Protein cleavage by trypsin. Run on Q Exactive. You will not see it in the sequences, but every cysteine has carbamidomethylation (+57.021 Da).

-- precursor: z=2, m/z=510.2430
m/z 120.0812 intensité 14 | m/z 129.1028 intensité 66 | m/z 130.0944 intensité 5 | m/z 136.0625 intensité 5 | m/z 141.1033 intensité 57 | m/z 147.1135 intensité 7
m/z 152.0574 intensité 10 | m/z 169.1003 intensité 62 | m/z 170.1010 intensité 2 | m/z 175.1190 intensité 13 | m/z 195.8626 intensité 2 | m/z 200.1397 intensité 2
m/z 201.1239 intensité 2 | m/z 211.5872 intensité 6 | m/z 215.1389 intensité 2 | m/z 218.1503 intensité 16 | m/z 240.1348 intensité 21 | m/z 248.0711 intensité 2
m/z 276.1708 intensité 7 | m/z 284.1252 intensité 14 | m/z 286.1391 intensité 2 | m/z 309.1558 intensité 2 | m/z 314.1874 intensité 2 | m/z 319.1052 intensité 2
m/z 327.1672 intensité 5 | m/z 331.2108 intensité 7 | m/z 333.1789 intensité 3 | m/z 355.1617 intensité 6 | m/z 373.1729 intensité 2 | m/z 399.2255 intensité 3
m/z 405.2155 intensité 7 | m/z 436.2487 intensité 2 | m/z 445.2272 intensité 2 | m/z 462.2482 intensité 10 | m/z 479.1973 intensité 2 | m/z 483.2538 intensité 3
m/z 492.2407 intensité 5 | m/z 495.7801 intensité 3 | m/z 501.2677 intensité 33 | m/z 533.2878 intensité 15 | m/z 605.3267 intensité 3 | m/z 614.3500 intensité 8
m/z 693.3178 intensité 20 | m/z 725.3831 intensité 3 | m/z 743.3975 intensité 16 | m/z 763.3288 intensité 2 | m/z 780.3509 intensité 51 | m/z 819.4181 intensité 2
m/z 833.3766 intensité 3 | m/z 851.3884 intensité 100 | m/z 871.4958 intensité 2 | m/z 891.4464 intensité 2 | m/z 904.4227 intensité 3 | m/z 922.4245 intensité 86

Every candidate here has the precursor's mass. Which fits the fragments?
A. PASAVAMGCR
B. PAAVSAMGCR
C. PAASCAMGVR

Pick C, PAASCAMGVR.

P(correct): 0.99
Labelled peaks:
mz,ion
175.1190,y1+
331.2108,y3+
462.2482,y4+
533.2878,y5+
693.3178,y6+
780.3509,y7+
851.3884,y8+
922.4245,y9+
169.1003,b2+
240.1348,b3+
327.1672,b4+
445.2272,y4-NH3+
763.3288,y7-NH3+
833.3766,y8-H2O+
904.4227,y9-H2O+
309.1558,b4-H2O+
141.1033,a2+
248.0711,int SC
319.1052,int ASC